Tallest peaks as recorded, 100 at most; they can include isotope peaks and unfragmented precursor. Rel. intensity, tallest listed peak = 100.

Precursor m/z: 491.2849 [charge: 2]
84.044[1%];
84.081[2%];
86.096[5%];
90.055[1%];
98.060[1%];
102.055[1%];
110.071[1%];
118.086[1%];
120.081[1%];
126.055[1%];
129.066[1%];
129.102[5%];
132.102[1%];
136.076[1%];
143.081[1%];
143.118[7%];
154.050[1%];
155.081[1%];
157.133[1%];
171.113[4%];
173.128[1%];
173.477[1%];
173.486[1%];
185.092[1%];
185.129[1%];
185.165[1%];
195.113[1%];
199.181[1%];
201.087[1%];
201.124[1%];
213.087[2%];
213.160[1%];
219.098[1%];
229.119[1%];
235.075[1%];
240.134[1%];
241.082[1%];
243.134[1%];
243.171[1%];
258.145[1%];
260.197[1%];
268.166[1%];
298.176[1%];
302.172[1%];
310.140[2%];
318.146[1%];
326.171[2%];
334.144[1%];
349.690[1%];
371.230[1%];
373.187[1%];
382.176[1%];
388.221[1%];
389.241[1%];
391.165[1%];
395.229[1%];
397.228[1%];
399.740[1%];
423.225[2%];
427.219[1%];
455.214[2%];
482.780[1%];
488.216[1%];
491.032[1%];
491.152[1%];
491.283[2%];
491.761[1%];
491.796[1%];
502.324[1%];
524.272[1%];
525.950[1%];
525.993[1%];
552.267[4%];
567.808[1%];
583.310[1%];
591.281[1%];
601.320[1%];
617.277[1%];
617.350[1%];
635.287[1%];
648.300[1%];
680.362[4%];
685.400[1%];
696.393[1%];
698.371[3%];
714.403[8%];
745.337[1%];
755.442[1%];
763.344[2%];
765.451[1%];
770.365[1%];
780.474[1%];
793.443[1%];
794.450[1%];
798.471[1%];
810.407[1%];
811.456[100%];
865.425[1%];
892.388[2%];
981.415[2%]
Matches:
  AVPPDLEKL (probable, 90%)
Precursor mass error: +1.0 ppm | Explained intensity: 80% | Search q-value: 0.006 | Species: Homo sapiens | Observed mass: 980.555 Da
What each peak is: 132.102 = y1, 260.197 = y2, 389.241 = y3, 502.324 = y4, 617.350 = y5, 714.403 = y6, 811.456 = y7, 171.113 = b2, 268.166 = b3, 243.171 = y2-NH3, 371.230 = y3-H2O, 696.393 = y6-H2O, 793.443 = y7-H2O, 397.228 = y7-H2O^2, 143.118 = a2, 482.780 = parent-NH3^2, 491.283 = parent^2, 185.092 = internal PD-CO, 195.113 = internal PP, 201.124 = internal DL-CO, 213.087 = internal PD, 229.119 = internal DL, 240.134 = internal EK-H2O, 243.134 = internal LE, 258.145 = internal EK, 310.140 = internal PPD, 326.171 = internal PDL, 423.225 = internal PPDL, 455.214 = internal PDLE, 552.267 = internal PPDLE, 583.310 = internal PDLEK, 680.362 = internal PPDLEK, 84.044 = immonium E-H2O, 84.081 = immonium K-NH3, 86.096 = immonium L/I, 102.055 = immonium E

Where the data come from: Organism: Homo sapiens. The sample: run type: fraction series; strain: SK-N-MC expressing HLA-A*02:01; material: cells; health: Ewing sarcoma; treatment: untreated; extract: HLA class I peptides (bb7.2 immunoprecipitation); fraction: 10. The peptides were not produced by a protease digestion step. Run on Orbitrap Fusion.